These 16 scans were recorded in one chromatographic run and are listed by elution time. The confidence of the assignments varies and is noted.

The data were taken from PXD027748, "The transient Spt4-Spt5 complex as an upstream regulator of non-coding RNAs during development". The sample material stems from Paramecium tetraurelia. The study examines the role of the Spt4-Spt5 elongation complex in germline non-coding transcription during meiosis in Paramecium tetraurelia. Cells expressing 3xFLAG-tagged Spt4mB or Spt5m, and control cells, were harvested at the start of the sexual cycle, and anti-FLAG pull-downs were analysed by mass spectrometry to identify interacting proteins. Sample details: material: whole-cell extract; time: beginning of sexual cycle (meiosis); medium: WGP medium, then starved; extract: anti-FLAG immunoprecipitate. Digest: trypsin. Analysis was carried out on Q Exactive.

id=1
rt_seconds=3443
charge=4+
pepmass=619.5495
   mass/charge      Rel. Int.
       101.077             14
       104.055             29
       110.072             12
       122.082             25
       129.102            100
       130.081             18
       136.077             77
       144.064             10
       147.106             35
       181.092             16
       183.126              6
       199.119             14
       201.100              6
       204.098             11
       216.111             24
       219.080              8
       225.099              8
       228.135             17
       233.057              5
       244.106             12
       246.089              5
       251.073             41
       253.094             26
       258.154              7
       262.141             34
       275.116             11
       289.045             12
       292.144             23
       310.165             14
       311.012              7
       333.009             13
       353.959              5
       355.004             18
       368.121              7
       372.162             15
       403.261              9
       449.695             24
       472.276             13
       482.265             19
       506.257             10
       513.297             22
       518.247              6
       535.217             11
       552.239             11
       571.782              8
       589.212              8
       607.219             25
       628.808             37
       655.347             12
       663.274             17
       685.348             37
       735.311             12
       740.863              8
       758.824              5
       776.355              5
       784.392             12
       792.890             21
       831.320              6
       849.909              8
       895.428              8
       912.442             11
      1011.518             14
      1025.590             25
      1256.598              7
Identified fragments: 403.261 -> y3, 655.347 -> y5, 784.392 -> y6, 262.141 -> y6+++, 912.442 -> y7, 1011.518 -> y8, 506.257 -> y8++, 571.782 -> y9++, 1256.598 -> y10, 628.808 -> y10++, 685.348 -> y11++, 792.890 -> y13++, 849.909 -> y14++, 535.217 -> b4, 663.274 -> b5, 776.355 -> b6, 129.102 -> y1-H2O, 895.428 -> y7-NH3, 740.863 -> y12-NH3++, 104.055 -> M immonium, 110.072 -> H immonium, 136.077 -> Y immonium
Putative peptide: YQNEQLNSQLNMVQEHDKQK picked at isotope +1 (very high, 99%)

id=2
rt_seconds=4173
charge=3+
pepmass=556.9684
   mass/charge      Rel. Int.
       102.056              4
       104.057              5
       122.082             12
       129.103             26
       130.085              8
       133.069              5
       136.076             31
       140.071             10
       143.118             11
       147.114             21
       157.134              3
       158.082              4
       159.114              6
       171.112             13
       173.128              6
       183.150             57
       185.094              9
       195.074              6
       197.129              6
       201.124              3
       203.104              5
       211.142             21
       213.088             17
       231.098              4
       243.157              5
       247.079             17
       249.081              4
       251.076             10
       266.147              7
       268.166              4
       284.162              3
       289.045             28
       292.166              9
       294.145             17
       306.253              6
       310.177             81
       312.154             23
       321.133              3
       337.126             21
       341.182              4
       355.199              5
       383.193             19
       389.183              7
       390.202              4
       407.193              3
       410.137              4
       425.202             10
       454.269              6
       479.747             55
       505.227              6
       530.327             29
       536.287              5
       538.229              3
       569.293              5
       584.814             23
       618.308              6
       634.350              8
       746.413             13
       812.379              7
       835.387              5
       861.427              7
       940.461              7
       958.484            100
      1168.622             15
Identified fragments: 147.114 -> y1, 390.202 -> y3, 505.227 -> y4, 618.308 -> y5, 746.413 -> y6, 861.427 -> y7, 958.484 -> y8, 479.747 -> y8++, 536.287 -> y9++, 1168.622 -> y10, 584.814 -> y10++, 634.350 -> y11++, 231.098 -> b2, 129.103 -> y1-H2O, 130.085 -> y1-NH3, 940.461 -> y8-H2O, 213.088 -> b2-H2O, 312.154 -> b3-H2O, 383.193 -> b4-H2O, 102.056 -> a1, 203.104 -> a2, 268.166 -> int AVP, 341.182 -> int PDK, 454.269 -> int IPDK, 569.293 -> int PDKLD
Putative peptide: ETVAVPIPDKLDNEK picked at isotope +1 (very high, 99%)

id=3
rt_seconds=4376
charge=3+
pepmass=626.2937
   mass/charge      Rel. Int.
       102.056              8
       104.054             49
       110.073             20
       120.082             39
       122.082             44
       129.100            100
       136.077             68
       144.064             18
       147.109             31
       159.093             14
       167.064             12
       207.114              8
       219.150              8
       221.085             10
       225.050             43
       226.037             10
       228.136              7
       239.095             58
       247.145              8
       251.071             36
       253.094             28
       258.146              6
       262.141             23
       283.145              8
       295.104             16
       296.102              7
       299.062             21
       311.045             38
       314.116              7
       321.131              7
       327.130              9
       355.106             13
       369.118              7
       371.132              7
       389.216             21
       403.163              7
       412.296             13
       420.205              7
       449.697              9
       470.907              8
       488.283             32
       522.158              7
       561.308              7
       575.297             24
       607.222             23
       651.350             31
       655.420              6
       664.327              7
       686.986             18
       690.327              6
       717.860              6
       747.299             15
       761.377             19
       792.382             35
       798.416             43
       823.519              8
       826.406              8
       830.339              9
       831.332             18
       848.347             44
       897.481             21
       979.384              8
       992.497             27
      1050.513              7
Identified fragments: 389.216 -> y3, 488.283 -> y4, 651.350 -> y5, 798.416 -> y6, 897.481 -> y7, 747.299 -> b6, 848.347 -> b7, 979.384 -> b8, 258.146 -> y2-NH3, 830.339 -> b7-H2O, 102.056 -> E immonium, 104.054 -> M immonium, 120.082 -> F immonium, 136.077 -> Y immonium
Putative peptide: KMEDENTMVFYVNQK picked at isotope +1 (very high, 99%)

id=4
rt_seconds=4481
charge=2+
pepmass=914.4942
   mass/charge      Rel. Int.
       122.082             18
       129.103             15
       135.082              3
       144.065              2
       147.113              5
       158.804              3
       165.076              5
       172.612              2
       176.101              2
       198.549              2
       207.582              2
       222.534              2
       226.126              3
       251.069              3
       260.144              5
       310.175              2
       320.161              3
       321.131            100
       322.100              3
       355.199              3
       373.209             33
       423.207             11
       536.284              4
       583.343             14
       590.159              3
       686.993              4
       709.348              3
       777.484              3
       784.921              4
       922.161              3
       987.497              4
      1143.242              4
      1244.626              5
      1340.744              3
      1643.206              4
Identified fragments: 147.113 -> y1, 373.209 -> y3, 583.343 -> y5, 260.144 -> b2, 423.207 -> b3, 536.284 -> b4, 1244.626 -> b10, 129.103 -> y1-H2O, 355.199 -> y3-H2O
Putative peptide: MKYILTEEHVPIPEK picked at isotope +1 (high, 85%)

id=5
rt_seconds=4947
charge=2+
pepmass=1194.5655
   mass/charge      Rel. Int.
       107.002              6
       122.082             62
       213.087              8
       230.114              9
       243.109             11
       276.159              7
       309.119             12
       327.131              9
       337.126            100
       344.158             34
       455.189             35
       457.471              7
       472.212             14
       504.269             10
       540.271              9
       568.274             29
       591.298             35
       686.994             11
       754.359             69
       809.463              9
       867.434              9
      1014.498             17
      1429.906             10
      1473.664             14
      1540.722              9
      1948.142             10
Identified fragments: 276.159 -> y2, 504.269 -> y4, 591.298 -> y5, 754.359 -> y6, 867.434 -> y7, 1014.498 -> y8, 230.114 -> b2, 344.158 -> b3, 472.212 -> b4, 213.087 -> b2-NH3, 327.131 -> b3-NH3, 455.189 -> b4-NH3, 568.274 -> b5-NH3, 243.109 -> int NQ
Putative peptide: QTNQIETTNQSEFIYSDIEK (high, 90%)

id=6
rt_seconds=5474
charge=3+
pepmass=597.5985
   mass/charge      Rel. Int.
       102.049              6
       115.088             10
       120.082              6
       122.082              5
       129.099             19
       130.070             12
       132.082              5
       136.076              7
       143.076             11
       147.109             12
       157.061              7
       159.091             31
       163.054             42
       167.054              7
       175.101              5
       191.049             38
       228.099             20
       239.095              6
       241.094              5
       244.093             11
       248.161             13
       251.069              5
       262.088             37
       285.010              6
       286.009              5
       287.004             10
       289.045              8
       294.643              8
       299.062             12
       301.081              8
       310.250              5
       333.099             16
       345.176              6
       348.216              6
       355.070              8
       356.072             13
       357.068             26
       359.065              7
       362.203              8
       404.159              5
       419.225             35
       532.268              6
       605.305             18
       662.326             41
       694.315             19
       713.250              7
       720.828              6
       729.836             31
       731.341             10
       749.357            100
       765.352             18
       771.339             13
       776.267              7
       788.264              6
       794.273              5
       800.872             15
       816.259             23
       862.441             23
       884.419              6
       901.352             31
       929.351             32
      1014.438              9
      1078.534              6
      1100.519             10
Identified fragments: 248.161 -> y2, 362.203 -> y3, 419.225 -> y4, 605.305 -> y5, 662.326 -> y6, 749.357 -> y7, 862.441 -> y8, 1078.534 -> y10, 694.315 -> y13++, 729.836 -> y14++, 765.352 -> y15++, 800.872 -> y16++, 191.049 -> b2, 262.088 -> b3, 404.159 -> b5, 713.250 -> b8, 816.259 -> b9, 929.351 -> b10, 345.176 -> y3-NH3, 294.643 -> y5-NH3++, 731.341 -> y7-H2O, 720.828 -> y14-H2O++, 163.054 -> a2, 788.264 -> a9, 901.352 -> a10, 159.091 -> W immonium
Putative peptide: SCAAAGTECLISGWGNTK with a sodium ion in place of a proton (+21.982 Da); the site is not settled (high, 90%)

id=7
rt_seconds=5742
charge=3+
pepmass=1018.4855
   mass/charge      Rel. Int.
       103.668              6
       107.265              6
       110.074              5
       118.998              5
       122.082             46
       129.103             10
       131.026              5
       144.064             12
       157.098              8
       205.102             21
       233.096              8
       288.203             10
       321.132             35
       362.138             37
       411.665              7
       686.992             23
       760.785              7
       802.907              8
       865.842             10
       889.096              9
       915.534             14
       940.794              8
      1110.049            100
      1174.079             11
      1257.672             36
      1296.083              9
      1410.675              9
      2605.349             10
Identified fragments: 288.203 -> y2, 915.534 -> y7, 1257.672 -> y11, 1110.049 -> y19++, 1174.079 -> y20++, 233.096 -> b2, 362.138 -> b3, 205.102 -> a2
Putative peptide: TMEVDEKPQEDYTDIGGLDKQIEELR picked at isotope +2 (high, 90%)

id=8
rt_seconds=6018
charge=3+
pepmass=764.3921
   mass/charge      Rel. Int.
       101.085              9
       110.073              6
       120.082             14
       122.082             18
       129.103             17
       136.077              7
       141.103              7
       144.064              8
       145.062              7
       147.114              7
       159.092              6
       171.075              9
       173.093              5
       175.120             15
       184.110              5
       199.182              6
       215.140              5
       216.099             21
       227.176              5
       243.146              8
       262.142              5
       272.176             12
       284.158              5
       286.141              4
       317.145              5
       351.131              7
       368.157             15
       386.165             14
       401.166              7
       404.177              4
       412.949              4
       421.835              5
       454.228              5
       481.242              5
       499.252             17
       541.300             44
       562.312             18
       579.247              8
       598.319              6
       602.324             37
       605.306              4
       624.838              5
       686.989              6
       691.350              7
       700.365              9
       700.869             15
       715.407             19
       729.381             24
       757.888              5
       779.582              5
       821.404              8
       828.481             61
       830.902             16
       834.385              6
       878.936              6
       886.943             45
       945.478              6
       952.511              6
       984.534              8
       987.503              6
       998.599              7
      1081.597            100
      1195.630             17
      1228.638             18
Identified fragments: 175.120 -> y1, 729.381 -> y6, 984.534 -> y9, 1081.597 -> y10, 541.300 -> y10++, 1195.630 -> y11, 598.319 -> y11++, 700.365 -> y13++, 886.943 -> y16++, 145.062 -> b2, 216.099 -> b3, 317.145 -> b4, 404.177 -> b5, 691.350 -> y13-H2O++, 821.404 -> y15-H2O++, 386.165 -> b5-H2O, 499.252 -> b6-H2O, 173.093 -> int AT, 199.182 -> int IL-CO, 227.176 -> int IL, 110.073 -> H immonium, 120.082 -> F immonium, 700.869 -> y13++ iso1
Putative peptide: SGATSILEMGFNPGVVSHCVKR picked at isotope +2 (very high, 99%)

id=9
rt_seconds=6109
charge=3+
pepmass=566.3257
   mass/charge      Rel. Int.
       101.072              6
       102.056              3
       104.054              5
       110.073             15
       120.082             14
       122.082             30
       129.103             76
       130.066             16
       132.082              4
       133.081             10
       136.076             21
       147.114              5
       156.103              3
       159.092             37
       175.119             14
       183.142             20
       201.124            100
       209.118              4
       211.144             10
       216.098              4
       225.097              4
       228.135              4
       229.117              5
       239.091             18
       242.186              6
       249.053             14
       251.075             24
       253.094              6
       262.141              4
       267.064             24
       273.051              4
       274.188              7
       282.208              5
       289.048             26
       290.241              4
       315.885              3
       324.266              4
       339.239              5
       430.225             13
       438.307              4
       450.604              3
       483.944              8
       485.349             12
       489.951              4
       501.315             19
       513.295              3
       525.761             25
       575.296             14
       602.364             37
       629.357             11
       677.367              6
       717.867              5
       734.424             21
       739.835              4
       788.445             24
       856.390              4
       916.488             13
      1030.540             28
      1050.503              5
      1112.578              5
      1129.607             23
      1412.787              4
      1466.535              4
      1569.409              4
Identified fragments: 175.119 -> y1, 274.188 -> y2, 501.315 -> y4, 602.364 -> y5, 788.445 -> y6, 916.488 -> y7, 1030.540 -> y8, 1129.607 -> y9, 629.357 -> y10++, 734.424 -> y12++, 489.951 -> y12+++, 229.117 -> b2, 1112.578 -> y9-NH3, 201.124 -> a2, 339.239 -> int PLK, 438.307 -> int PLKV, 101.072 -> Q immonium, 159.092 -> W immonium
Putative peptide: DLPLKVNQWTNIVR picked at isotope +1 (very high, 99%)

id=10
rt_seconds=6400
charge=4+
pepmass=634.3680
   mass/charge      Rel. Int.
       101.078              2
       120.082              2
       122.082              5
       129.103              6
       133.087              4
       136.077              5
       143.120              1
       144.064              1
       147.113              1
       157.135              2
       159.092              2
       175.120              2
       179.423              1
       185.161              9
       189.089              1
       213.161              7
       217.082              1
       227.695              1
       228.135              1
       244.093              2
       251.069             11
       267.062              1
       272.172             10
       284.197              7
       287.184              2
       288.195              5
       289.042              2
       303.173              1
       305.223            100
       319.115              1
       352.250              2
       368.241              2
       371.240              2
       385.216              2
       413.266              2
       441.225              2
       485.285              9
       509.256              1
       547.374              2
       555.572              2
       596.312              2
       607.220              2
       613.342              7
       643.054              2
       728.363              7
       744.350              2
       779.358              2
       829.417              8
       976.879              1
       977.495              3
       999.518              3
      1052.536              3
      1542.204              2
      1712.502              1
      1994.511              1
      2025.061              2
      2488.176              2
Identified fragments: 175.120 -> y1, 272.172 -> y2, 371.240 -> y3, 485.285 -> y4, 613.342 -> y5, 728.363 -> y6, 829.417 -> y7, 999.518 -> y9, 213.161 -> b2, 284.197 -> b3, 596.312 -> y5-NH3, 1052.536 -> y10-H2O
Putative peptide: VLALQVVKKGANEIAGLTDQNVPR picked at isotope +1 (high, 90%)

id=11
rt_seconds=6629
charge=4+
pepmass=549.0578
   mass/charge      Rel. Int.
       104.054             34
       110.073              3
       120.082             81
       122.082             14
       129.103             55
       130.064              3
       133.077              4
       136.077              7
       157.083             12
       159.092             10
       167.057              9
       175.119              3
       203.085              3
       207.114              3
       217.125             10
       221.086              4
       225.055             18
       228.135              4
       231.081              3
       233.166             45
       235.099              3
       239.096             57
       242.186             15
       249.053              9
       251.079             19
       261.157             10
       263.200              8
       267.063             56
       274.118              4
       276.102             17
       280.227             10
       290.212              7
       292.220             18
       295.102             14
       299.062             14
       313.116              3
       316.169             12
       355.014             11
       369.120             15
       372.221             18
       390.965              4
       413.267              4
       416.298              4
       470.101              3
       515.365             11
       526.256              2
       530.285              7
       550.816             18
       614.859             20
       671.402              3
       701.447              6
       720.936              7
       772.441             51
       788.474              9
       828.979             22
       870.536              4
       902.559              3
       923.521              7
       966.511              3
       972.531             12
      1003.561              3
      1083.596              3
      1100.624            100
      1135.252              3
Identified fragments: 416.298 -> y3, 515.365 -> y4, 701.447 -> y5, 788.474 -> y6, 1003.561 -> y8, 1100.624 -> y9, 550.816 -> y9++, 614.859 -> y10++, 671.402 -> y11++, 720.936 -> y12++, 772.441 -> y13++, 828.979 -> y14++, 261.157 -> b2, 129.103 -> y1-H2O, 1083.596 -> y9-NH3, 233.166 -> a2, 203.085 -> int CV, 242.186 -> int LK, 274.118 -> int SW, 276.102 -> int SGM, 316.169 -> int ICV, 104.054 -> M immonium, 120.082 -> F immonium, 159.092 -> W immonium
Putative peptide: LFSGMICVLKPSQSWVIRK picked at isotope +1 (very high, 99%)

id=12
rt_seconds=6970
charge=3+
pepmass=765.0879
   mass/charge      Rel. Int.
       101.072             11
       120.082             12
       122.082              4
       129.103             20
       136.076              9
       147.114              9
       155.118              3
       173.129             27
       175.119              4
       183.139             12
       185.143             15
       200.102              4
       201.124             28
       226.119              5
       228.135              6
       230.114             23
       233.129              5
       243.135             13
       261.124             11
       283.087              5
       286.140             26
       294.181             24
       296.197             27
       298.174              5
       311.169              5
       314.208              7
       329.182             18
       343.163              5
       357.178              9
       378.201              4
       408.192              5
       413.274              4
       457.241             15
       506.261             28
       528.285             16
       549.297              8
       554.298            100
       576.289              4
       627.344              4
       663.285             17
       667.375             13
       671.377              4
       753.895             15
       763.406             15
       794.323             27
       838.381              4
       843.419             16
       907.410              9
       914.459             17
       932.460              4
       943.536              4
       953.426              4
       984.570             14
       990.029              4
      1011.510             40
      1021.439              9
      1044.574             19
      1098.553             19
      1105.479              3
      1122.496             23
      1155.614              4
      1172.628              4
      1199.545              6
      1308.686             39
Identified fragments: 147.114 -> y1, 294.181 -> y2, 457.241 -> y3, 528.285 -> y4, 627.344 -> y5, 843.419 -> y7, 914.459 -> y8, 1011.510 -> y9, 506.261 -> y9++, 1098.553 -> y10, 1308.686 -> y12, 990.029 -> y18++, 201.124 -> b2, 314.208 -> b3, 413.274 -> b4, 984.570 -> b9, 129.103 -> y1-H2O, 296.197 -> b3-H2O, 173.129 -> a2, 228.135 -> int LN, 298.174 -> int PLS, 343.163 -> int DLN, 120.082 -> F immonium, 136.076 -> Y immonium
Putative peptide: LSLVDLNKTPLSPADTVAYFK picked at isotope +1 (very high, 99%)

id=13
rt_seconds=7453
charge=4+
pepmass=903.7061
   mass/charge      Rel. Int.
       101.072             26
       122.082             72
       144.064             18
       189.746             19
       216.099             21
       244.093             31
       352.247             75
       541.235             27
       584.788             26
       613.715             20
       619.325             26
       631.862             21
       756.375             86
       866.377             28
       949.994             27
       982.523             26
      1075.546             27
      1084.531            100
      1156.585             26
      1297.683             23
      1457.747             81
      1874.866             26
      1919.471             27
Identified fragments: 619.325 -> y6, 756.375 -> y7, 1156.585 -> y11, 1457.747 -> y14, 244.093 -> b2, 1084.531 -> b9, 584.788 -> b10-NH3++, 216.099 -> a2
Putative peptide: NEQEEKNVLTLQGNDLNNVSLTCALIHQACAVK picked at isotope +2 (low, 50%); or NEQEEKNVLTLQGNDLN[Deamidated]NVSLTCALIHQACAVK picked at isotope +1 (very low, 5%)
The 1 Da shift has two readings: isotope or deamidation.

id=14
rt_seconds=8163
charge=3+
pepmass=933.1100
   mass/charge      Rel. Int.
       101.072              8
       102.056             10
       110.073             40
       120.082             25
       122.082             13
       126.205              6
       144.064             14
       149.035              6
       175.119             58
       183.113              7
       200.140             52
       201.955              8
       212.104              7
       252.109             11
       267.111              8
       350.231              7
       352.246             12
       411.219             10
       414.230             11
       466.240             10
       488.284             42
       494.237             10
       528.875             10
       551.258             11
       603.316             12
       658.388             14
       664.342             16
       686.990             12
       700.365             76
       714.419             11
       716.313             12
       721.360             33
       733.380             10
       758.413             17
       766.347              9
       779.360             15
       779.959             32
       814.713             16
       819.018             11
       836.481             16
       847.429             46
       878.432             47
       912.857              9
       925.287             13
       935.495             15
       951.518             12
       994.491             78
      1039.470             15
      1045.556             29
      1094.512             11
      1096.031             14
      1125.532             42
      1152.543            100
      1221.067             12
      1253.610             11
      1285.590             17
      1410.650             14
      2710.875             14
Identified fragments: 175.119 -> y1, 488.284 -> y4, 603.316 -> y5, 700.365 -> y6, 847.429 -> y7, 994.491 -> y8, 1125.532 -> y9, 1253.610 -> y10, 1152.543 -> y19++, 1221.067 -> y20++, 1285.590 -> y21++, 494.237 -> b4, 721.360 -> b6, 935.495 -> b8, 716.313 -> b12++, 200.140 -> a2, 466.240 -> a4, 252.109 -> int HN, 267.111 -> int EH, 101.072 -> Q immonium, 102.056 -> E immonium, 110.073 -> H immonium, 120.082 -> F immonium
Putative peptide: NIEHNITITDEELQMFFPDVVDR, carrying a sodium ion in place of a proton (+21.982 Da) at an undetermined site (high, 90%)

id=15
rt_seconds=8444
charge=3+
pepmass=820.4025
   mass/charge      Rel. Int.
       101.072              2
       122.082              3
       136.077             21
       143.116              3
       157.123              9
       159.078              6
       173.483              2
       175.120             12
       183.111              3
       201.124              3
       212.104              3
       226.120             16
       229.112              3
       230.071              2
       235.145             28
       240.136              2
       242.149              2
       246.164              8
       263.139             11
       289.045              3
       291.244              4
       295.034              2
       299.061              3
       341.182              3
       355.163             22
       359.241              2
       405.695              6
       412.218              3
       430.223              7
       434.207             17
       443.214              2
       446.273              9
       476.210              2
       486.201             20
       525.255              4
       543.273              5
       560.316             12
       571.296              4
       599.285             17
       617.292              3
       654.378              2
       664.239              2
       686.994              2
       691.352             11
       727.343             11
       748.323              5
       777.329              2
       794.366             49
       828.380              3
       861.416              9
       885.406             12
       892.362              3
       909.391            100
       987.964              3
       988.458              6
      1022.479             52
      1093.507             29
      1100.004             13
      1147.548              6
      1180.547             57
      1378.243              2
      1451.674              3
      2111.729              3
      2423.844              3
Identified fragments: 175.120 -> y1, 359.241 -> y3, 446.273 -> y4, 560.316 -> y5, 691.352 -> y6, 794.366 -> y7, 909.391 -> y8, 1022.479 -> y9, 1093.507 -> y10, 1180.547 -> y11, 263.139 -> b2, 617.292 -> b5, 777.329 -> y7-NH3, 892.362 -> y8-NH3, 599.285 -> b5-H2O, 988.458 -> b8-NH3, 235.145 -> a2, 159.078 -> int TG, 201.124 -> int IS, 226.120 -> int PQ, 242.149 -> int IQ, 355.163 -> int PQE, 101.072 -> Q immonium, 136.077 -> Y immonium
Putative peptide: VYPQEM[Oxidation]IQTGISAIDCMNSIAR picked at isotope +3 (high, 90%)

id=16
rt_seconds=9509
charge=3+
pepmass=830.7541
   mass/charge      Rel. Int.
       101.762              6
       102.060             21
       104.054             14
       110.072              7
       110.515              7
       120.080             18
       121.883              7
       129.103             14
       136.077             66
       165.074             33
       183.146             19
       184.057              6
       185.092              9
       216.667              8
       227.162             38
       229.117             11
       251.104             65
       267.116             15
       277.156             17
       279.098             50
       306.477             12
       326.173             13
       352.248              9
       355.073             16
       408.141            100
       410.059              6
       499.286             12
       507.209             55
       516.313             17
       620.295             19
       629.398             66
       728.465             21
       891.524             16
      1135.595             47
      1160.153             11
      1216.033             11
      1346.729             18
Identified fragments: 516.313 -> y4, 629.398 -> y5, 728.465 -> y6, 891.524 -> y7, 1135.595 -> y9, 279.098 -> b2, 408.141 -> b3, 507.209 -> b4, 620.295 -> b5, 129.103 -> y1-H2O, 499.286 -> y4-NH3, 251.104 -> a2, 229.117 -> int EV, 277.156 -> int LY, 326.173 -> int IDP, 104.054 -> M immonium, 136.077 -> Y immonium
Putative peptide: DYEVLYMIDPIDEYVIQQLK picked at isotope +3 (moderate, 80%); or DYEVIYMIDPIDEYVIQQLK picked at isotope +3 (very low, 10%)
Leucine and isoleucine cannot be told apart here.